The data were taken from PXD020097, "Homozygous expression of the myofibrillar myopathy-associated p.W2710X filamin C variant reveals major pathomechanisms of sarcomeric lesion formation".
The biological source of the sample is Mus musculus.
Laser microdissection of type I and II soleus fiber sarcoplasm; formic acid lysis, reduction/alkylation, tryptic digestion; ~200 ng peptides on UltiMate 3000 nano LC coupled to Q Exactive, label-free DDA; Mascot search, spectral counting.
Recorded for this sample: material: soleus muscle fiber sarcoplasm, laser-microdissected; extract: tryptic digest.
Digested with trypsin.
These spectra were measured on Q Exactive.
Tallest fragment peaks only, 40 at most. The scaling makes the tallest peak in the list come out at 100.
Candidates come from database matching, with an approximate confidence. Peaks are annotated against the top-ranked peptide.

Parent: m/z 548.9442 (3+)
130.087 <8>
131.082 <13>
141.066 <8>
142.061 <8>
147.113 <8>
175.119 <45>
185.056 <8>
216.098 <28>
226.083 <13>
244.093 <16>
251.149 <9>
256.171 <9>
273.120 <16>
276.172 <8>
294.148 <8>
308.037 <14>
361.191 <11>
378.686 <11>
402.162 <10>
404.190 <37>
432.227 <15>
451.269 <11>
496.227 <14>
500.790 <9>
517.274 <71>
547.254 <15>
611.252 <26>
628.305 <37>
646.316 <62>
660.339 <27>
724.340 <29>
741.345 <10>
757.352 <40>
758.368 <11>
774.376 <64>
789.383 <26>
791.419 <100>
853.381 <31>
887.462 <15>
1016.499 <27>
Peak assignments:
ion	m/z
y1 +R	175.119
y3 +ND	404.190
y4 +L	517.274
y5 +E	646.316
y6 +Q	774.376
y7 +L	887.462
y8 +E	1016.499
b2 +(cam)-TN	273.120
b3 +E	402.162
b6 +KVE	758.368
y5-H2O	628.305
y6-NH3	757.352
y6-H2O(2+)	378.686
b6-NH3	741.345
a1	131.082
internal-NE-CO	216.098
internal-NE-H2O	226.083
internal-NE	244.093
Best match: (cam)-TNEKVELQELNDR
Assignment confidence: 70%
Precursor neutral mass: 1643.811 Da